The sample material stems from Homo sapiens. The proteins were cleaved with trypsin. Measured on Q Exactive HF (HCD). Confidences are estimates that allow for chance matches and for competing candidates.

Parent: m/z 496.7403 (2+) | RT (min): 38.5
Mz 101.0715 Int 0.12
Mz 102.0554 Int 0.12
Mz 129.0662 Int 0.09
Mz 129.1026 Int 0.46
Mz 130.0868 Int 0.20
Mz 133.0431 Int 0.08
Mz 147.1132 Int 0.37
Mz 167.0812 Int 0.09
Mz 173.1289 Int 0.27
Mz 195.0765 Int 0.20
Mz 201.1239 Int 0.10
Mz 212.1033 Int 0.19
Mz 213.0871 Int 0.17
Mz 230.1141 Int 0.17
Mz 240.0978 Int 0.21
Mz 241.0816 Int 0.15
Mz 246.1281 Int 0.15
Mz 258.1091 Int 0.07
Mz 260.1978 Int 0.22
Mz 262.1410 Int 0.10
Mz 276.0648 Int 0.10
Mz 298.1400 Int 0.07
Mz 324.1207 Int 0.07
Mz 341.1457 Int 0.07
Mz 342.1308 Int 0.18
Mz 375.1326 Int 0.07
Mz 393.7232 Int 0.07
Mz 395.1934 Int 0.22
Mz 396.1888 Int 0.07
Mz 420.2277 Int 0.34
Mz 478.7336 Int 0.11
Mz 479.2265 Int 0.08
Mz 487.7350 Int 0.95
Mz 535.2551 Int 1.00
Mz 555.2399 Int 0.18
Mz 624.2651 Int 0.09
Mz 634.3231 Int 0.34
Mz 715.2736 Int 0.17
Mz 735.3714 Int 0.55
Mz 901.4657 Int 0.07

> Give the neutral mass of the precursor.
The neutral mass is 991.466 Da, from (m/z − 1.00728) × 2.

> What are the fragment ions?
101.0715 a1, 102.0554 imm. E, 129.1026 y1-H2O, 130.0868 y1-NH3, 133.0431 imm. C(cam), 147.1132 y1, 173.1289 TV-CO internal, 201.1239 TV internal, 230.1141 a2, 240.0978 b2-H2O, 241.0816 b2-NH3, 258.1091 b2, 260.1978 y2, 276.0648 DC[Carbamidomethyl] internal, 341.1457 b3-H2O, 342.1308 b3-NH3, 375.1326 VDC[Carbamidomethyl] internal, 420.2277 y3, 487.7350 p-H2O 2+, 535.2551 y4, 555.2399 b5-H2O, 634.3231 y5, 715.2736 b6-H2O, 735.3714 y6

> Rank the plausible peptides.
QETVDC[Carbamidomethyl]LK, 0.99

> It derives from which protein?
Calcium/calmodulin-dependent protein kinase type II subunit delta (CAMK2D, Q13557), residues 285 to 292 (not unique: other genes encoding it, 1).

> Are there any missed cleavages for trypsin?
Zero.

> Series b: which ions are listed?
b2.